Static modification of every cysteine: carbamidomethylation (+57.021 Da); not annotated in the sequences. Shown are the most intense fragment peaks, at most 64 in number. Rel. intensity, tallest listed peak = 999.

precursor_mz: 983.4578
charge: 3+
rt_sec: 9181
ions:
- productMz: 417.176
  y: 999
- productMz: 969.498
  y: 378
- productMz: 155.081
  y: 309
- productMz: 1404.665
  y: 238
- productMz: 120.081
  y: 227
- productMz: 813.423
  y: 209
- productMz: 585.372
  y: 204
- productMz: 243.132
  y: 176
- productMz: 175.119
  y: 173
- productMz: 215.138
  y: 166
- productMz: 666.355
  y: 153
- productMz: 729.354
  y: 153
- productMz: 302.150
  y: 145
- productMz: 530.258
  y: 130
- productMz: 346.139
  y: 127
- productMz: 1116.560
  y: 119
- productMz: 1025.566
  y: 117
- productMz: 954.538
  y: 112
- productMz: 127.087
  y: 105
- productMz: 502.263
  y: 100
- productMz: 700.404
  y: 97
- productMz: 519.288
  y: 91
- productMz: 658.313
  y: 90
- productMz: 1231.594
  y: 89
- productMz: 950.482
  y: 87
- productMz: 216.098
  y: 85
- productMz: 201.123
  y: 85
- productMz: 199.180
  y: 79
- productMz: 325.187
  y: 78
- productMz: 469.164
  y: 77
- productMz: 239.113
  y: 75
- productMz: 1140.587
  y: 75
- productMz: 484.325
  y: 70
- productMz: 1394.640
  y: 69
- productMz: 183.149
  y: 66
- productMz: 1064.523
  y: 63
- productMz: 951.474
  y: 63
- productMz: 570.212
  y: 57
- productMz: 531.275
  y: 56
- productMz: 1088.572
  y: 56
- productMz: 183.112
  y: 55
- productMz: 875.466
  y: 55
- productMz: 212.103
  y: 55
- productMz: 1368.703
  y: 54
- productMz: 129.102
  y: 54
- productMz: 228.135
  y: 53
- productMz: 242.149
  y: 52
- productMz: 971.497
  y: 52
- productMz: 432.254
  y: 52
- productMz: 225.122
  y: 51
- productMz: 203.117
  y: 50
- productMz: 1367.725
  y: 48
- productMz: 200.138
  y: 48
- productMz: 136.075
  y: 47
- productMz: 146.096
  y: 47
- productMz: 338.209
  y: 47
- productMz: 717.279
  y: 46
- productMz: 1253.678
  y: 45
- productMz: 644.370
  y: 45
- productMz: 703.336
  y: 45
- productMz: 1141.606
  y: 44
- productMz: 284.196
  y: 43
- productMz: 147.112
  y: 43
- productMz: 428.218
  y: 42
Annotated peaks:
| m/z | ion |
|---|---|
| 120.081 | imm. F |
| 127.087 | a2+ |
| 155.081 | b2+ |
| 175.119 | y1+ |
| 212.103 | internal PN |
| 239.113 | internal TH |
| 242.149 | internal IQ |
| 302.150 | b3+ |
| 417.176 | b4+ |
| 432.254 | y4+ |
| 469.164 | internal HTDD |
| 502.263 | y5-NH3+ |
| 519.288 | y5+ |
| 530.258 | b5+ |
| 658.313 | b6+ |
| 666.355 | y6+ |
| 729.354 | b7+ |
| 813.423 | y7+ |
| 950.482 | y8+ |
| 1064.523 | y9+ |
| 1404.665 | y12+ |
Suggested sequence: [Delta:H(2)C(2)]-AGFDIQAVFTHTDDPNENHFFSSVAR (90%)
Mods: an acetaldehyde adduct on the N-terminus
Calculated monoisotopic mass: 2947.3525 Da
Precursor error: -0.3 ppm
Share of listed intensity explained: 51%
Taxon: Proteus mirabilis
Neutral mass: 2947.352 Da

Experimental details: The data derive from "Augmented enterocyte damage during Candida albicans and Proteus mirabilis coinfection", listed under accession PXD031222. Species listed for the study: Candida albicans and Proteus mirabilis HI4320. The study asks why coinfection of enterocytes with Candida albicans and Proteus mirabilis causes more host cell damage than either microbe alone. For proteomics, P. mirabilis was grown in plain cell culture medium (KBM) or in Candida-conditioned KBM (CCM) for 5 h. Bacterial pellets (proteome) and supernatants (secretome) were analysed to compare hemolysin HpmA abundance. Sample details: strain: HI4320; medium: KBM cell culture medium; treatment: none (unconditioned medium); time: 5 h. The proteins had been digested by trypsin. The instrument used was Q Exactive HF.